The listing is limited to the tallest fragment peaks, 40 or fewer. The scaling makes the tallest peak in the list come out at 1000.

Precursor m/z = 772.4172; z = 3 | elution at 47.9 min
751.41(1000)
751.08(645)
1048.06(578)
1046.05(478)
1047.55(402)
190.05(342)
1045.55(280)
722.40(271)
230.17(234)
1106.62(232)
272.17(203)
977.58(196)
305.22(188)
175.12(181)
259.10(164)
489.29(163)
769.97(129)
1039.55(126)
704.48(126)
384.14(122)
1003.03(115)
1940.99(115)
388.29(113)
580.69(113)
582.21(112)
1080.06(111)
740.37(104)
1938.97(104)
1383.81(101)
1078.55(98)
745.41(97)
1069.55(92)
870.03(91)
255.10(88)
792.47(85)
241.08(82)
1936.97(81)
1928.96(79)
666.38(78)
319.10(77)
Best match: [+42.0106]-M[+15.9949]EEESIK[+304.2071]EGSEK[+304.2071]PR
Match confidence: 0.99
Modified residues: acetylation on the N-terminus, oxidation on M1, a TMTpro tag on K7 and a TMTpro tag on K12
Calculated mass: 2314.1972 Da
Cleavages seen: 9 of 13
From protein: Pleckstrin homology domain-containing family O member 2 (Plekho2, Q8K124)
Position in protein: 1-14
Protein's organism: Mus musculus
Precursor neutral mass: 2314.230 Da
Order not shown by the fragments: S5-I6, G9-E11
Peak assignments:
175.12	y1
190.05	b1
255.10	b2-CH4SO
272.17	y2
305.22	tag ion
319.10	b2
384.14	b3-CH4SO
489.29	y6^2
666.38	y12^3
704.48	y3
751.08	parent-CH4SO^3
751.41	parent-CH4SO^3 isotope
769.97	y8^2
870.03	y10^2
977.58	y6
1106.62	y7

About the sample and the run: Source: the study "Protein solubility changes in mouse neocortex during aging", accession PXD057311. The sample was sourced from Mus musculus. The study examines how protein solubility changes in mouse neocortex during aging, profiling the insoluble proteome (insolubilome) as a readout of proteostasis. Neocortex tissue fractions from mice of different ages were labelled with 18-plex TMT, pooled and fractionated, so every run contains all conditions. Neocortex tissue fractions run on short gels, in-gel trypsin digestion, TMT 18-plex labelling, pooling, basic pH reverse phase fractionation, nano C18 LC-MS/MS (90 min gradient) in data-dependent HCD mode on an Orbitrap. Conditions of this sample: run type: fraction series; material: neocortex; fraction: basic pH fraction 30. Digestion: trypsin. Fragmentation by HCD; spectra measured on Orbitrap Exploris 480.